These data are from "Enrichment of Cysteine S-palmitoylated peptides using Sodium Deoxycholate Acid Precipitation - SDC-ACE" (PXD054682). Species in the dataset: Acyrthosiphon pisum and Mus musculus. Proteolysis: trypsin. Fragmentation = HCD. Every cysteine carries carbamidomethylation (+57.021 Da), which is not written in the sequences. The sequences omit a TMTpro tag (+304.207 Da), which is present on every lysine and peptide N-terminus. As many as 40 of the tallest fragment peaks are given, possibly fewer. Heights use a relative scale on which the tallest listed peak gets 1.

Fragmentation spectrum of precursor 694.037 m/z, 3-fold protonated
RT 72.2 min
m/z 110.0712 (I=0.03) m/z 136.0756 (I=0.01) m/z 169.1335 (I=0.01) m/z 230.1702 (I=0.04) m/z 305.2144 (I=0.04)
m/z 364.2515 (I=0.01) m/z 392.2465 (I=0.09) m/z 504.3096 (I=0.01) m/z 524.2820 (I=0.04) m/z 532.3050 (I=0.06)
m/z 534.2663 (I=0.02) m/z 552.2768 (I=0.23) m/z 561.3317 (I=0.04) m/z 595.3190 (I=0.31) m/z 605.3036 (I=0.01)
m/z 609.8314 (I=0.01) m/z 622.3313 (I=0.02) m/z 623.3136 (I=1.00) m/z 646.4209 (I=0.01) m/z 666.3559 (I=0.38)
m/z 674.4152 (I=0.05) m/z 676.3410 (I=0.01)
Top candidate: AQGLPVTCEVAPHHLF (60%); else another sequence or form (40%)
Observed mass: 2079.089 Da
Peak identities: b2 at 504.3096 | b3 at 561.3317 | b4 at 674.4152 | a4 at 646.4209 | immonium H at 110.0712 | intact tag at 305.2144